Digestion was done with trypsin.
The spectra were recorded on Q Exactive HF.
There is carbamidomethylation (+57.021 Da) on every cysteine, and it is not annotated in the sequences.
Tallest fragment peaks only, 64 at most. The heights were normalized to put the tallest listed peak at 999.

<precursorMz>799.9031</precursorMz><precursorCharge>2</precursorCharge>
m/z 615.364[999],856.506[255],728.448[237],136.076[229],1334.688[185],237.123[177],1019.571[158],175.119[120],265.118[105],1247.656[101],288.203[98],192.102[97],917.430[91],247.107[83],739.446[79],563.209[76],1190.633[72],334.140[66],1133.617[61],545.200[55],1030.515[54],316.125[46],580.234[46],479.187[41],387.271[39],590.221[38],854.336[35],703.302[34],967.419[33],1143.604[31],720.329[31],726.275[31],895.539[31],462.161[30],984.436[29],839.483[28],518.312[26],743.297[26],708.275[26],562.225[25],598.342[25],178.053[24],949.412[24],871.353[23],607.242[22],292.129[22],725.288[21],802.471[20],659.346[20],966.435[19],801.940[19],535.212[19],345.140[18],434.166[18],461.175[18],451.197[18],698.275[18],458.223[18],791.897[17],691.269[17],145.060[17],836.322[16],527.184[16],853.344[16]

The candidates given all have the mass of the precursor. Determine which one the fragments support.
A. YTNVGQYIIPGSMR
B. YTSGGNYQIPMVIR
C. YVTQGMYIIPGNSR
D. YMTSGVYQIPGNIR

Final answer: B, YTSGGNYQIPMVIR. A count of matched b and y ions gives 3 for A, 17 for B, 1 for C and 2 for D.

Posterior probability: 99%
Peak identities:
- y1, 175.119
- y2, 288.203
- y3, 387.271
- y4, 518.312
- y5, 615.364
- y6, 728.448
- y7, 856.506
- y8, 1019.571
- y9, 1133.617
- y10, 1190.633
- y11, 1247.656
- y12, 1334.688
- b2, 265.118
- b6, 580.234
- b7, 743.297
- b8, 871.353
- b9, 984.436
- y5-NH3, 598.342
- y7-NH3, 839.483
- b2-H2O, 247.107
- b3-H2O, 334.140
- b6-H2O, 562.225
- b6-NH3, 563.209
- b7-H2O, 725.288
- b7-NH3, 726.275
- b8-H2O, 853.344
- b8-NH3, 854.336
- b9-H2O, 966.435
- b9-NH3, 967.419
- a2, 237.123
- int SG, 145.060
- int YQ, 292.129
- int SGGN, 316.125
- Y immonium, 136.076